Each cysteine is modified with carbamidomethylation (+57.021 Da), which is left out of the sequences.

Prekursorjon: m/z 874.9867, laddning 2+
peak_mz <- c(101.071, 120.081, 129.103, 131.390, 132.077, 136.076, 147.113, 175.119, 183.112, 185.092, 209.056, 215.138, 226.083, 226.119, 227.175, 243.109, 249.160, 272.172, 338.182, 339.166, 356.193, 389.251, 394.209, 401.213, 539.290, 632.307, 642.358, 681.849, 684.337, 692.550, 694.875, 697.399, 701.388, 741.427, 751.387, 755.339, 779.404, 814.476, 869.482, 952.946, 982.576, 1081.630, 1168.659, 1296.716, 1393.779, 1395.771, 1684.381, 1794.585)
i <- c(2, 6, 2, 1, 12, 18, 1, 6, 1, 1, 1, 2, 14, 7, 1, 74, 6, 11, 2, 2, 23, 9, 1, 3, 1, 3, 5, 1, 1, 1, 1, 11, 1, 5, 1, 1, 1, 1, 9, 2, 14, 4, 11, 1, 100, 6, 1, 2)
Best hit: NQIPQSVLQVLQEPR - 99%
Elemental formula: C76H129N23O24
Share of listed intensity explained: 77%
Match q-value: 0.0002
Ion assignments: 175.119 is y(1), 272.172 is y(2), 401.213 is y(3), 642.358 is y(5), 741.427 is y(6), 869.482 is y(7), 982.576 is y(8), 1081.630 is y(9), 1168.659 is y(10), 1296.716 is y(11), 1393.779 is y(12), 697.399 is y(12)++, 243.109 is b(2), 356.193 is b(3), 226.083 is b(2)-NH3, 338.182 is b(3)-H2O, 339.166 is b(3)-NH3, 226.119 is int(PQ), 101.071 is imm(Q)

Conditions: Sampled organism(s): Trypanosoma brucei. The proteins had been digested by trypsin. Spectra from Q Exactive. Fragments with a clear isotope pattern were recalculated as singly charged ions.